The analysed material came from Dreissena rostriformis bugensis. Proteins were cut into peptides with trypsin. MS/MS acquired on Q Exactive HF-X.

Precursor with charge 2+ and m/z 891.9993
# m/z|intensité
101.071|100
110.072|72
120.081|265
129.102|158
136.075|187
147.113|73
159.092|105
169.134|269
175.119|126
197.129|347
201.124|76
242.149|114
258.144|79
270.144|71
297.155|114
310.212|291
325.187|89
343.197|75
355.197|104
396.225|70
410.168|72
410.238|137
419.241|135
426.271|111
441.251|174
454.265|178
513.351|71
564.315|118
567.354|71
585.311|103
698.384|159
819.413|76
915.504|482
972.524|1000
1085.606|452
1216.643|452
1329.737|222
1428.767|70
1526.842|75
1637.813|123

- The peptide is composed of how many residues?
  18 amino acid residues.

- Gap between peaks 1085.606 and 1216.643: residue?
  The gap equals 131.037 and corresponds to methionine (M), which has a residue mass of 131.040.

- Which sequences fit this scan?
  SGLPVIMIGPGTGLAPFR 0.99

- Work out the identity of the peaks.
  120.08 imm F, 169.13 int(PV-CO), 175.12 y1, 197.13 int(PV), 242.15 int(GLA), 258.14 b3, 310.21 int(LPV), 325.19 int(IGPG), 343.20 int(TGLA), 355.20 b4, 419.24 y3, 426.27 a5, 441.25 int(PVIM), 454.27 b5, 567.35 b6, 698.38 b7, 915.50 y9, 972.52 y10, 1085.61 y11, 1216.64 y12, 1329.74 y13

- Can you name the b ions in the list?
  b3, b4, b5, b6 and b7.

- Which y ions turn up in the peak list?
  y1, y3, y9, y10, y11, y12 and y13.

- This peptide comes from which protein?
  NADPH--cytochrome P450 reductase (DPMN_010013, A0A9D4MY10, Dreissena polymorpha), residues 520 to 537.